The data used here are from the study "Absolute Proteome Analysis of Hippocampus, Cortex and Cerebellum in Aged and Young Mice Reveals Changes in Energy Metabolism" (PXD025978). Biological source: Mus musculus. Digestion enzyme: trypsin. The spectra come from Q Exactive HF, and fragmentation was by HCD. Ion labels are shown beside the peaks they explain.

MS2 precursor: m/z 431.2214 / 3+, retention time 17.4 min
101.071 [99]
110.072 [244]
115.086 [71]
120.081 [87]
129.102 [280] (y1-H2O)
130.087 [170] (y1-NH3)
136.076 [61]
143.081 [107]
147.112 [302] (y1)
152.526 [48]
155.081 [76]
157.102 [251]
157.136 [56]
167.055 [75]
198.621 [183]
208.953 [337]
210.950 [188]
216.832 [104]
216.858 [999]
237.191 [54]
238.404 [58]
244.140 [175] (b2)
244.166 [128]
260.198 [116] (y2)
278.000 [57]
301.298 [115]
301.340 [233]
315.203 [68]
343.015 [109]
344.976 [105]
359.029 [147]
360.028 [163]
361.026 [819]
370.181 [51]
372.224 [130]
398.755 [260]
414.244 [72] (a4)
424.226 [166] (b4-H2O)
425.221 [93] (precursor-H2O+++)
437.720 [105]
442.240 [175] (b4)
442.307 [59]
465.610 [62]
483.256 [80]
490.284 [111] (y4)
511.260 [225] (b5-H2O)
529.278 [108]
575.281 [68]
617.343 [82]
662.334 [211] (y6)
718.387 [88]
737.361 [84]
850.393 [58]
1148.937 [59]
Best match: RSPTSTGDTELK
Confidence: 0.99
Lower-ranked matches: none found
Theoretical neutral mass: 1290.6416 Da
Precursor error: +0.6 ppm
Intensity explained: 25%
Backbone bonds with an ion: 6 of 11
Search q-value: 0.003
Taxon: Mus musculus
Observed mass: 1290.642 Da